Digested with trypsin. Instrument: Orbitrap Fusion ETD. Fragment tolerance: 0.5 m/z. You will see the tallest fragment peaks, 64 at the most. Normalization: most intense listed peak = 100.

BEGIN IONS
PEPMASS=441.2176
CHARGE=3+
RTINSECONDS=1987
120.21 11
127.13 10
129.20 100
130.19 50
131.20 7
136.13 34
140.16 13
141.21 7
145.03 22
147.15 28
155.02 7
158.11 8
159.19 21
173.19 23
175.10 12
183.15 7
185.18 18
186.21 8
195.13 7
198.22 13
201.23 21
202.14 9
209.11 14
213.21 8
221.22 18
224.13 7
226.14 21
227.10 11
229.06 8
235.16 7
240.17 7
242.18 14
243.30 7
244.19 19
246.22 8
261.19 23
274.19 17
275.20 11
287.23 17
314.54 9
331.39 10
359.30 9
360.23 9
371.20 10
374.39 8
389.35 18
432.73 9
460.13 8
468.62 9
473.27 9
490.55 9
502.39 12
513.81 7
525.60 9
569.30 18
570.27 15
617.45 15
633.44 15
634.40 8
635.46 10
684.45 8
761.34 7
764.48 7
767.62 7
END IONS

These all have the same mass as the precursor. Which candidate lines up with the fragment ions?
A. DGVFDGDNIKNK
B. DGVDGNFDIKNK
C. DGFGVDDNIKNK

B - DGVDGNFDIKNK. b and y ion matches: 8 for A, 11 for B and 8 for C.

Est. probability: 99%
Annotated peaks: y(1) 147.15; y(2) 261.19; y(3) 389.35; y(3) 2+ 195.13; y(4) 502.39; y(5) 617.45; y(6) 764.48; y(8) 2+ 468.62; b(2) 173.19; y(1)-H2O 129.20; b(2)-H2O 155.02; a(2) 145.03; a(3) or y(2)-NH3 244.19; Imm-F 120.21